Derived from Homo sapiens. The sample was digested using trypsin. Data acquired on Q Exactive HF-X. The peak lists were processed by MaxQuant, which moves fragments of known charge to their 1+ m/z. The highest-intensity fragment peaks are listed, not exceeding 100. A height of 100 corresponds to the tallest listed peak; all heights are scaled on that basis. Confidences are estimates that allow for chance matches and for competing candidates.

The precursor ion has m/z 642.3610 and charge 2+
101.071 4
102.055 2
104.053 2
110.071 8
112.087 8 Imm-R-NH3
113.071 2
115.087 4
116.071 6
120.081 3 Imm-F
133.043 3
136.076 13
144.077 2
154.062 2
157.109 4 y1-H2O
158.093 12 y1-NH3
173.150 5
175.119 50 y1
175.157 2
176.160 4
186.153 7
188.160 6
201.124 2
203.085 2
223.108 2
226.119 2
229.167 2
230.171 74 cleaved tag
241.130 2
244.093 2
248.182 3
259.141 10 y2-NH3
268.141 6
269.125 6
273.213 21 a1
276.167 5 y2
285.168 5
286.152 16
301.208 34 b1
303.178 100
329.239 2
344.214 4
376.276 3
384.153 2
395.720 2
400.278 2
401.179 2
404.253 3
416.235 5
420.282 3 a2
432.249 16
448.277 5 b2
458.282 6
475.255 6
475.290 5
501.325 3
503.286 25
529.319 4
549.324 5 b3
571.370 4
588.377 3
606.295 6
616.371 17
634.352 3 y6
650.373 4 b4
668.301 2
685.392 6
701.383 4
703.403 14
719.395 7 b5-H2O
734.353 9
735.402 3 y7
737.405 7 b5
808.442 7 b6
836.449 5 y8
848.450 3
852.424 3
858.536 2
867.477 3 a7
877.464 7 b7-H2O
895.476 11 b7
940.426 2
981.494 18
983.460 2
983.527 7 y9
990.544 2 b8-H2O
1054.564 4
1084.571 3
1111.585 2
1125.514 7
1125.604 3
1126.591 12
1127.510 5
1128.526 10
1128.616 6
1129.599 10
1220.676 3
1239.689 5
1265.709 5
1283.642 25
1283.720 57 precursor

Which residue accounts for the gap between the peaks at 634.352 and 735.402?
The gap equals 101.050 and corresponds to threonine (T), which has a residue mass of 101.048.

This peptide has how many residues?
10 residues in total.

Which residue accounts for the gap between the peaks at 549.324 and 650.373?
Gap 101.049: threonine (T), residue mass 101.048.

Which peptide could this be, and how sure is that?
1. [TMT6plex]-AFTTSASLTR, 0.99

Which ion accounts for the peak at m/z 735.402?
The peak at m/z 735.402 is y7: the last 7 residues (TSASLTR), charge 1+.

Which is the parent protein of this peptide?
Zinc finger protein 317 (ZNF317, Q96PQ6), residues 230 to 239.

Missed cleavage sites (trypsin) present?
It has none.